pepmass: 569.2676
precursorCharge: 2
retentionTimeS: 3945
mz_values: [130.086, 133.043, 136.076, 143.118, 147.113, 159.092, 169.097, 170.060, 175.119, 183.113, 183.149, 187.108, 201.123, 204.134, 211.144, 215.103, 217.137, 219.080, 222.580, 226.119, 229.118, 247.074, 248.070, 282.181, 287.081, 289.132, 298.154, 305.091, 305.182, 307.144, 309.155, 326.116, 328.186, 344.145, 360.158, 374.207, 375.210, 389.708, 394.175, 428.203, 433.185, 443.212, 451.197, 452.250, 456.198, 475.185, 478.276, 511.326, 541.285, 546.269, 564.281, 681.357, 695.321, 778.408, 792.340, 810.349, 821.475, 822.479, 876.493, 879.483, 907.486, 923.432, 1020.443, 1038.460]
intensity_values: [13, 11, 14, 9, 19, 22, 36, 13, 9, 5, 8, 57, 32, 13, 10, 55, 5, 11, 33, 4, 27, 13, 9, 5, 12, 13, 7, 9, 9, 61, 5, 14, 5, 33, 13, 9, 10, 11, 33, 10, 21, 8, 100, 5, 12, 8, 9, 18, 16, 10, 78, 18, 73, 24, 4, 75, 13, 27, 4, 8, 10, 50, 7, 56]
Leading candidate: VDLDMLGSC[+57.0215]K
Reliability: firm
Modified residues: carbamidomethylation on C9; Chemical formula: C46H80N12O17S2; Calculated monoisotopic mass: 1136.5206 Da; Mass error: +0.1 ppm; Intensity explained: 68%; Bond coverage: 9 of 9; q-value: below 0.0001; Precursor neutral mass: 1136.521 Da; Order not shown by the fragments: none
Peak annotations:
mz,ion
130.09,y1-NH3
133.04,Imm-C(cam)
147.11,y1
187.11,a2
201.12,int(DL-CO)
215.10,b2
219.08,int(DM-CO)
229.12,int(DL)
247.07,int(DM)
248.07,int(SC[+57.0215])
287.08,int(GSC[+57.0215]-H2O)
289.13,y2-H2O
305.09,int(GSC[+57.0215])
307.14,y2
328.19,b3
344.15,int(DLD)
360.16,int(LDM)
394.18,y3
433.19,y4-H2O
443.21,b4
451.20,y4
475.19,int(DLDM)
546.27,y5-H2O
564.28,y5
695.32,y6
792.34,y7-H2O
810.35,y7
923.43,y8
1020.44,y9-H2O
1038.46,y9

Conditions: Sample species: Cajanus cajan. Experimental condition: material: leaf. Protease: trypsin. The spectra were recorded on Q Exactive HF.